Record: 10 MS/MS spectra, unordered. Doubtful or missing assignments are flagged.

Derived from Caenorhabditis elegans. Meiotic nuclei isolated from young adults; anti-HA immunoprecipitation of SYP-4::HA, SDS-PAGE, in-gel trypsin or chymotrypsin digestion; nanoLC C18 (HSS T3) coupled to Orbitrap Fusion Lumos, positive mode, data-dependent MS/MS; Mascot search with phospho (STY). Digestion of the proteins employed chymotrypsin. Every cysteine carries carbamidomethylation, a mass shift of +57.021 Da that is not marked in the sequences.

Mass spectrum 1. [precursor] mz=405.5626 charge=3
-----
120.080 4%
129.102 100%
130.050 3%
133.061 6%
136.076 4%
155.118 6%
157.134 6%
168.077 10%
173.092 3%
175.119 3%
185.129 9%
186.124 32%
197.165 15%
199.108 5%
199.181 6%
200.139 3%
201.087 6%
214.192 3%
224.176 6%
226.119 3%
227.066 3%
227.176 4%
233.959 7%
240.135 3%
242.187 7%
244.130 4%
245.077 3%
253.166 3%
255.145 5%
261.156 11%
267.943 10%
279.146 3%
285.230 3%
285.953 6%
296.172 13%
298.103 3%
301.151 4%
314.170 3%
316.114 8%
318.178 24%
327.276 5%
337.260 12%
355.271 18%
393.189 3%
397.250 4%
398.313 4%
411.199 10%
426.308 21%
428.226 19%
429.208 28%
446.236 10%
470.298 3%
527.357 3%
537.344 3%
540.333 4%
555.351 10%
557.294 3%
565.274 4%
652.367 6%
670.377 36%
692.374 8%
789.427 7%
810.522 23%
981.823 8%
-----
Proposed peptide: KLIAEDVQGKN
How sure: 99%
Fragment assignments: 133.061 = y1; 261.156 = y2; 318.178 = y3; 446.236 = y4; 242.187 = b2; 355.271 = b3; 426.308 = b4; 555.351 = b5; 670.377 = b6; 244.130 = y2-NH3; 301.151 = y3-NH3; 428.226 = y4-H2O; 429.208 = y4-NH3; 224.176 = b2-H2O; 337.260 = b3-H2O; 537.344 = b5-H2O; 652.367 = b6-H2O; 214.192 = a2; 327.276 = a3; 398.313 = a4; 527.357 = a5; 298.103 = int AED-H2O; 314.170 = int IAE; 316.114 = int AED

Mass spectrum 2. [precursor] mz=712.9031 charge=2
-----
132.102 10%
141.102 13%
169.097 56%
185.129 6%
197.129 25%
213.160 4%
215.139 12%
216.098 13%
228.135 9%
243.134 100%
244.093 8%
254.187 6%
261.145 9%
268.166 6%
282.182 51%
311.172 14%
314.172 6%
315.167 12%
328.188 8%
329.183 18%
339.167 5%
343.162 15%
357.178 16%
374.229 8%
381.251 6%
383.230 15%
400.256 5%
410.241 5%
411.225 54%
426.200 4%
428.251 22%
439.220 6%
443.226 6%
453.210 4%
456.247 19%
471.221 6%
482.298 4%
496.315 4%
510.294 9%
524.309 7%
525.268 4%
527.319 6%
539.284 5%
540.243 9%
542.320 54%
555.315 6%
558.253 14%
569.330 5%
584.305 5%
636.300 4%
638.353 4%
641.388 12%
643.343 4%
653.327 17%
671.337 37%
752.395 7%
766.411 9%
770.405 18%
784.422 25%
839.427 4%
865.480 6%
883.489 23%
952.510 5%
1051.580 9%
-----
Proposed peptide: ISQVQDIVPALEL
How sure: 99%
Fragment assignments: 132.102 = y1; 261.145 = y2; 374.229 = y3; 542.320 = y5; 641.388 = y6; 329.183 = b3; 428.251 = b4; 671.337 = b6; 784.422 = b7; 883.489 = b8; 1051.580 = b10; 243.134 = y2-H2O; 524.309 = y5-H2O; 311.172 = b3-H2O; 410.241 = b4-H2O; 411.225 = b4-NH3; 539.284 = b5-NH3; 653.327 = b6-H2O; 766.411 = b7-H2O; 865.480 = b8-H2O; 400.256 = a4; 643.343 = a6; 141.102 = int PA-CO; 169.097 = int PA; 185.129 = int AL; 197.129 = int VP; 213.160 = int IV; 216.098 = int SQ; 228.135 = int QV; 244.093 = int QD; 268.166 = int VPA; 282.182 = int PAL; 314.172 = int ALE; 315.167 = int SQV; 328.188 = int DIV; 343.162 = int VQD; 357.178 = int QDI; 381.251 = int IVPA; 443.226 = int SQVQ; 456.247 = int VQDI; 471.221 = int QVQD

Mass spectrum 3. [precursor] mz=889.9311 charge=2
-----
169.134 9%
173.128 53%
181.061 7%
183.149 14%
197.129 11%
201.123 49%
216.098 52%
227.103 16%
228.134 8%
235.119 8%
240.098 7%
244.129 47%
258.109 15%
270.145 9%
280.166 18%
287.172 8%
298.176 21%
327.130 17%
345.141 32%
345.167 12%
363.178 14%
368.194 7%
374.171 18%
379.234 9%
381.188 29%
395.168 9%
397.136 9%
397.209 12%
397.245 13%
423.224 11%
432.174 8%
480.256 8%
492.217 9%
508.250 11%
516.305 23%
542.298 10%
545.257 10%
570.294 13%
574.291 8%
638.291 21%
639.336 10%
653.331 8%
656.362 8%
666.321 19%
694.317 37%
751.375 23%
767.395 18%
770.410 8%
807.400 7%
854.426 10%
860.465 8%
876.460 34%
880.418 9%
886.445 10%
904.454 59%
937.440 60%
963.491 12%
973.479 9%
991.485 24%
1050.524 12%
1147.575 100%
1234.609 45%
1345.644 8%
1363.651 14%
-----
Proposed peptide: SLSQESPIGELEQHPQ
How sure: 99%
Fragment assignments: 244.129 = y2; 381.188 = y3; 638.291 = y5; 751.375 = y6; 880.418 = y7; 937.440 = y8; 1050.524 = y9; 1147.575 = y10; 574.291 = y10++; 1234.609 = y11; 1363.651 = y12; 201.123 = b2; 545.257 = b5; 227.103 = y2-NH3; 363.178 = y3-H2O; 492.217 = y4-NH3; 1345.644 = y12-H2O; 270.145 = b3-H2O; 173.128 = a2; 216.098 = int SQ; 235.119 = int HP; 240.098 = int QE-H2O; 258.109 = int QE; 280.166 = int SPI-H2O; 298.176 = int SPI; 327.130 = int SQE-H2O; 345.141 = int SQE; 395.168 = int EQH; 397.209 = int PIGE; 432.174 = int SQES; 508.250 = int LEQH; 639.336 = int PIGELE

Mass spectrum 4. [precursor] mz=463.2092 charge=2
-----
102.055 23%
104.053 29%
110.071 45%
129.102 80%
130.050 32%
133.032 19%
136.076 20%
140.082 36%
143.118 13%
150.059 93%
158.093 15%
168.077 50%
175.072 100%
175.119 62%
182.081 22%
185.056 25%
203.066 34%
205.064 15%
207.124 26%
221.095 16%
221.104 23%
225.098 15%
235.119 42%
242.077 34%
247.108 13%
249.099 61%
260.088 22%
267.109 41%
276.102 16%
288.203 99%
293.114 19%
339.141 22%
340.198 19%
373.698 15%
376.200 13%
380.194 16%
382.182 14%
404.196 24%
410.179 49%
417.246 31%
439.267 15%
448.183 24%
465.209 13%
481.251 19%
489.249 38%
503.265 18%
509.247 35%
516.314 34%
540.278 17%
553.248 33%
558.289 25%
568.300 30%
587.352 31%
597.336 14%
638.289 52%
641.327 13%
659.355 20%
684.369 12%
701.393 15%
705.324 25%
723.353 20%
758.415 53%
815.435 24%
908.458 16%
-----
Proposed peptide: DSGIKGM(ox)AM
How sure: 99%
Fragment assignments: 150.059 = y1; 221.095 = y2; 553.248 = y5; 723.353 = y7; 203.066 = b2; 260.088 = b3; 558.289 = b6; 705.324 = b7; 489.249 = y5-CH4SO; 659.355 = y7-CH4SO; 185.056 = b2-H2O; 242.077 = b3-H2O; 540.278 = b6-H2O; 641.327 = b7-CH4SO; 175.072 = a2; 276.102 = int GM(ox)A; 404.196 = int KGM(ox)A; 104.053 = imm(M)

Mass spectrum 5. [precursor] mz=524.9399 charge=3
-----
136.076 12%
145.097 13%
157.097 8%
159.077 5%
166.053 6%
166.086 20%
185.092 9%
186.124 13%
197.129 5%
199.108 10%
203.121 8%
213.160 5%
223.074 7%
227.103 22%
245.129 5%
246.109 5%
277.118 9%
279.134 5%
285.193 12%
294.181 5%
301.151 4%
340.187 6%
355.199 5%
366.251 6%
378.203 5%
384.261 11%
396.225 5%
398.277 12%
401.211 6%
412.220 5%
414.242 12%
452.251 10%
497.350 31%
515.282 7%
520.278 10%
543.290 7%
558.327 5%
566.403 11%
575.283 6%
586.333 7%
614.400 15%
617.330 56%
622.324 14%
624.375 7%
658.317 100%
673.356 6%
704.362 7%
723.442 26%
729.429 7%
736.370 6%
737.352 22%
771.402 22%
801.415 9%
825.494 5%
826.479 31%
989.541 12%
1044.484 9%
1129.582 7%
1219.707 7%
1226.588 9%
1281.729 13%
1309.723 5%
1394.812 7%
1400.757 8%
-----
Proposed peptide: RGTVEDLPSPPEKF with an M+1 precursor
How sure: 99%
Fragment assignments: 166.086 = y1; 294.181 = y2; 520.278 = y4; 617.330 = y5; 704.362 = y6; 801.415 = y7; 401.211 = y7++; 543.290 = b5; 658.317 = b6; 771.402 = b7; 355.199 = int PEK; 452.251 = int PPEK

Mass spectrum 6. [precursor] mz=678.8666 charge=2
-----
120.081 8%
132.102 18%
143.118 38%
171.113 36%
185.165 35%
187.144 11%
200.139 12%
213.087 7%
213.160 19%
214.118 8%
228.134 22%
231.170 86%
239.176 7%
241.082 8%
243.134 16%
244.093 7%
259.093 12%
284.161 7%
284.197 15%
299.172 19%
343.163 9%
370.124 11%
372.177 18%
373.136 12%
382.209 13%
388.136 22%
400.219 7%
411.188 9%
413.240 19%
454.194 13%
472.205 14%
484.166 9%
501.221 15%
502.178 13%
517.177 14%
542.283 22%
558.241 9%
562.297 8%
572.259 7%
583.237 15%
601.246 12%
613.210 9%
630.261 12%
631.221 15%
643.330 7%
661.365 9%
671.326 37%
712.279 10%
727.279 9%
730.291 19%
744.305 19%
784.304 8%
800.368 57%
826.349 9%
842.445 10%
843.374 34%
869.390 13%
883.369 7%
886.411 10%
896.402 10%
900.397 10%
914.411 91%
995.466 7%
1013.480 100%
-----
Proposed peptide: AVIEEEENVIVL
How sure: 99%
Fragment assignments: 132.102 = y1; 231.170 = y2; 171.113 = b2; 284.197 = b3; 413.240 = b4; 542.283 = b5; 671.326 = b6; 800.368 = b7; 914.411 = b8; 1013.480 = b9; 213.160 = y2-H2O; 896.402 = b8-H2O; 995.466 = b9-H2O; 143.118 = a2; 643.330 = a6; 886.411 = a8; 214.118 = int NV; 241.082 = int EE-H2O; 243.134 = int IE; 244.093 = int EN; 259.093 = int EE; 343.163 = int ENV; 370.124 = int EEE-H2O; 372.177 = int IEE; 373.136 = int EEN; 388.136 = int EEE; 472.205 = int EENV; 501.221 = int IEEE; 502.178 = int EEEN; 517.177 = int EEEE

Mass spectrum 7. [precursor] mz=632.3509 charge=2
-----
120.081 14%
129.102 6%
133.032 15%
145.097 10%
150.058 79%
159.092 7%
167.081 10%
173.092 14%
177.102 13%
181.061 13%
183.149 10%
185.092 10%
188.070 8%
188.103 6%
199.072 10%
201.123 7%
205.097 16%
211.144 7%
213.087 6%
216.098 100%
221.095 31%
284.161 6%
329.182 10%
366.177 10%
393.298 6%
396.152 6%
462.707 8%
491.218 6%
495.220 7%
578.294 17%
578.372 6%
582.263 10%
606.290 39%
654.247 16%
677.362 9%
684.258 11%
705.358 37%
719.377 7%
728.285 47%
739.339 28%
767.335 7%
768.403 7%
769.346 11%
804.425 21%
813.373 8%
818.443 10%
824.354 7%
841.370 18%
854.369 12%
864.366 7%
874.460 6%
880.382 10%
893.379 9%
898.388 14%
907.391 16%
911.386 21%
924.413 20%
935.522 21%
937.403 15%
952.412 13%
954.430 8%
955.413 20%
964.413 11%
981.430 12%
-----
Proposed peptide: unidentified

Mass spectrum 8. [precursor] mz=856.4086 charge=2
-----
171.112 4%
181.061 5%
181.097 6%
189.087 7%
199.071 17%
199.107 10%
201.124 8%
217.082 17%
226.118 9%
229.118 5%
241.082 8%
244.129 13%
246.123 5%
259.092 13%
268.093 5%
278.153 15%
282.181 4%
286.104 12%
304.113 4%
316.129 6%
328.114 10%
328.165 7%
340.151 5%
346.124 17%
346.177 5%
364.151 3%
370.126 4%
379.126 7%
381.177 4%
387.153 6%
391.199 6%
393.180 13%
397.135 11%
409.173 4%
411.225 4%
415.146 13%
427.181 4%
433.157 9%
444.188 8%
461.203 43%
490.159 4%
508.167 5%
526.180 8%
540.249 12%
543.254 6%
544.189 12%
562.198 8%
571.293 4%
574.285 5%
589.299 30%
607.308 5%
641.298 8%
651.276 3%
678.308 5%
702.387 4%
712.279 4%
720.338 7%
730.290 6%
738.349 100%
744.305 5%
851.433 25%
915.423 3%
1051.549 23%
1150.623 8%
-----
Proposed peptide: ESSEEVSIIPTFDKM
How sure: 99%
Fragment assignments: 278.153 = y2; 393.180 = y3; 540.249 = y4; 641.298 = y5; 738.349 = y6; 851.433 = y7; 1051.549 = y9; 1150.623 = y10; 217.082 = b2; 304.113 = b3; 433.157 = b4; 562.198 = b5; 720.338 = y6-H2O; 199.071 = b2-H2O; 286.104 = b3-H2O; 415.146 = b4-H2O; 544.189 = b5-H2O; 730.290 = b7-H2O; 189.087 = a2; 171.112 = int PT-CO; 181.097 = int PT-H2O; 199.107 = int PT; 201.124 = int SI; 229.118 = int EV; 241.082 = int EE-H2O; 244.129 = int DK; 259.092 = int EE; 328.114 = int SEE-H2O; 328.165 = int PTF-H2O; 346.124 = int SEE; 346.177 = int PTF; 364.151 = int TFD; 391.199 = int FDK; 461.203 = int PTFD; 589.299 = int PTFDK

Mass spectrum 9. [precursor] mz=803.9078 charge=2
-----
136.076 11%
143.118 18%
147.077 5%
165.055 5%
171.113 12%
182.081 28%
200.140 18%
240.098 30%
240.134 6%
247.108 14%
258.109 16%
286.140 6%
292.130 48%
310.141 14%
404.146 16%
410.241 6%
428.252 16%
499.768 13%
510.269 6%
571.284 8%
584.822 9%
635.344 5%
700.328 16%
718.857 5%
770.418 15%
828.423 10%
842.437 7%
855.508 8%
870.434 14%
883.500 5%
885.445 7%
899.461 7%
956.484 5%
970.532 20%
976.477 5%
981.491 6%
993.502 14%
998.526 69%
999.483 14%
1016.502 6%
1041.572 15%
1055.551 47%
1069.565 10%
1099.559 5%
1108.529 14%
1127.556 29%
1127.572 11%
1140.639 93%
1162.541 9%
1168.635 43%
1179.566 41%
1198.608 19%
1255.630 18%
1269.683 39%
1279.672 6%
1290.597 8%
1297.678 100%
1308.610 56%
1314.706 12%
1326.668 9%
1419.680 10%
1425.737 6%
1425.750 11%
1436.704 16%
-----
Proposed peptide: VAKEADRIDGIEQY
How sure: 99%
Fragment assignments: 182.081 = y1; 310.141 = y2; 993.502 = y8; 1108.529 = y9; 1179.566 = y10; 1308.610 = y11; 1436.704 = y12; 718.857 = y12++; 171.113 = b2; 428.252 = b4; 770.418 = b7; 883.500 = b8; 998.526 = b9; 499.768 = b9++; 1055.551 = b10; 1168.635 = b11; 584.822 = b11++; 1297.678 = b12; 1425.737 = b13; 292.130 = y2-H2O; 976.477 = y8-NH3; 1162.541 = y10-NH3; 1290.597 = y11-H2O; 1419.680 = y12-NH3; 410.241 = b4-H2O; 1279.672 = b12-H2O; 143.118 = a2; 855.508 = a8; 970.532 = a9; 1140.639 = a11; 1269.683 = a12; 200.140 = int AK; 240.098 = int EQ-H2O; 258.109 = int EQ; 286.140 = int IDG; 136.076 = imm(Y)

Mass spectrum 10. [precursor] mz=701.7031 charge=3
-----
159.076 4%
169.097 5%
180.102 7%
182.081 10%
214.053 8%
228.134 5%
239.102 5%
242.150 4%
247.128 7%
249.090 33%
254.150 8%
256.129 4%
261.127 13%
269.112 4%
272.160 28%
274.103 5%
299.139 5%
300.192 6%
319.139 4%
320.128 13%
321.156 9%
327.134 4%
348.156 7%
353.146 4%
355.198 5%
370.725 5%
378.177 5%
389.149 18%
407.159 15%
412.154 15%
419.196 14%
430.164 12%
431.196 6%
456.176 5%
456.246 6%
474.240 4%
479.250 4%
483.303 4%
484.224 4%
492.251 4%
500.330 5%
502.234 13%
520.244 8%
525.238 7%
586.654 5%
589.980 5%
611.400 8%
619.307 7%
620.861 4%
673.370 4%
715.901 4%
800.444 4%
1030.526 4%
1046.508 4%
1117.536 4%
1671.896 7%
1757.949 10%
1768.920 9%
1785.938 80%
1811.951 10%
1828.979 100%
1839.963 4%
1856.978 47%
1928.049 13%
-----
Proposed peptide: ARAIAKEGFESIRQGGNAVE
How sure: 90%
Fragment assignments: 247.128 = y2; 1030.526 = y10; 483.303 = b5; 611.400 = b6; 370.725 = b7++; 1671.896 = b16; 1785.938 = b17; 1856.978 = b18; 1768.920 = b17-NH3; 1839.963 = b18-NH3; 1757.949 = a17; 1828.979 = a18